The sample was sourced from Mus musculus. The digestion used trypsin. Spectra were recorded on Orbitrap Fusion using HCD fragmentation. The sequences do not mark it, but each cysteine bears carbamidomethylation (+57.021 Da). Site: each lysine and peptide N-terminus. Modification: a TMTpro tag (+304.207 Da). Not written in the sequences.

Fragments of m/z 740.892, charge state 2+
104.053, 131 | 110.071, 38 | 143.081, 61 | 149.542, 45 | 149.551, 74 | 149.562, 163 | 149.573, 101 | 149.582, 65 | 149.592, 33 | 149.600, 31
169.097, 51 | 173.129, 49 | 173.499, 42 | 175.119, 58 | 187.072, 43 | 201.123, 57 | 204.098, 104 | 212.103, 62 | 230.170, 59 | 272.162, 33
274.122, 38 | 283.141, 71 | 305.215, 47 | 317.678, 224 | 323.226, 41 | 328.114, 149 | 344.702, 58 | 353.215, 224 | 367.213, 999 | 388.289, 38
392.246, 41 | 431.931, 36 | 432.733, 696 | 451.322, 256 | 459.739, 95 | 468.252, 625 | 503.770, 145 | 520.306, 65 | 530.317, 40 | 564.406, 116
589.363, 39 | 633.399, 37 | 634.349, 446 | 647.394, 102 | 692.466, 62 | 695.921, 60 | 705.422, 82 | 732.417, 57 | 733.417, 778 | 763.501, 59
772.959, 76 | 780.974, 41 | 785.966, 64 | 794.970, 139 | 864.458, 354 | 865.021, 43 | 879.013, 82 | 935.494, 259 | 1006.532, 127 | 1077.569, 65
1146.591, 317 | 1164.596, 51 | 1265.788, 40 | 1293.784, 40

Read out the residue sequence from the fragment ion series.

Precursor record: m/z 740.892 | charge 2+ | neutral mass 1479.769 Da.

b ions read from the N-terminal end; the starting point is a proton (1.007):
b1 392.246: +391.239 = S with the terminal +304.21
b2 520.306: +128.060 = Q
b3 634.349: +114.043 = N
b4 733.417: +99.068 = V
b5 864.458: +131.041 = M
b6 935.494: +71.036 = A
b7 1006.532: +71.038 = A
b8 1077.569: +71.037 = A
b9 1164.596: +87.027 = S
From the last b ion to the whole peptide (MH+ - H2O): 298.17 = a gap (residues unknown)

That gives SQNVMAAAS[298.17]; these steps do not settle the rest.

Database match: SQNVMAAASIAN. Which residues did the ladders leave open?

IAN accounts for the 298.17 gap (calc. 298.164).
Total: 1479.768 Da calculated, 1479.769 Da from the precursor.

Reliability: confident
Fragment annotation: 204.098 [y2], 392.246 [b1], 520.306 [b2], 634.349 [b3], 733.417 [b4], 864.458 [b5], 935.494 [b6], 1006.532 [b7], 1077.569 [b8], 1164.596 [b9], 187.072 [y2-NH3], 1146.591 [b9-H2O], 705.422 [a4], 272.162 [int. ASI], 274.122 [int. MAA], 104.053 [Imm-M], 305.215 [cleaved tag]